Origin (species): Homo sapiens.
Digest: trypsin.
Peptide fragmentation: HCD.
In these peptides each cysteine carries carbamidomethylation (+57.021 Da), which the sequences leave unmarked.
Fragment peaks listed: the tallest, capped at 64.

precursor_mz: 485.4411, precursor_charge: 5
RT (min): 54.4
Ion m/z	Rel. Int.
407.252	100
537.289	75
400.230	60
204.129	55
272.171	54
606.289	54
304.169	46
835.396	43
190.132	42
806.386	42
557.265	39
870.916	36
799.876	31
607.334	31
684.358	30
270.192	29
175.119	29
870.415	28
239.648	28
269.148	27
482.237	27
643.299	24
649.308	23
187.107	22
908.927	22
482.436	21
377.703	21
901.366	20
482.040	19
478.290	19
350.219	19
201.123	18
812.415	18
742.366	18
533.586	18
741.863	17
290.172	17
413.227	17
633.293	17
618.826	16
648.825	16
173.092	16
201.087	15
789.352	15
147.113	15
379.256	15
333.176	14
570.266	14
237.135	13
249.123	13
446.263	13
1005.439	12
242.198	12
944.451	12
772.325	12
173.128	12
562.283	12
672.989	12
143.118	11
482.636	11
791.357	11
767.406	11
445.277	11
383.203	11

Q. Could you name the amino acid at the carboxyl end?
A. R, that is, arginine.

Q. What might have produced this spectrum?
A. RLHAEFAAERDWEQFHQPR [99%]

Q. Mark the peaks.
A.
mz,ion
173.092,internal AE-CO
175.119,y_1
201.087,internal AE
204.129,b_3++
239.648,b_4++
242.198,a_2
269.148,y_4++
270.192,b_2
272.171,y_2
304.169,b_5++
377.703,b_6++
379.256,a_3
383.203,y_3-NH3
400.230,y_3
407.252,b_3
478.290,b_4
482.040,p-NH3^5
482.237,p-NH3^5 13C
482.436,p-NH3^5 13C2
482.636,p-NH3^5 13C3
533.586,y_12+++
537.289,y_4
557.265,y_13+++
606.289,y_14+++
607.334,b_5
648.825,b_11++
649.308,y_15+++
684.358,y_5
741.863,b_12++
742.366,b_12++ 13C
791.357,y_12-NH3++
799.876,y_12++
806.386,b_13++
812.415,y_6
835.396,y_13++
870.415,b_14++
870.916,b_14++ 13C
908.927,y_14++

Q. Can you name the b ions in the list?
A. b2, b3, b4, b5, b6, b11, b12, b13 and b14.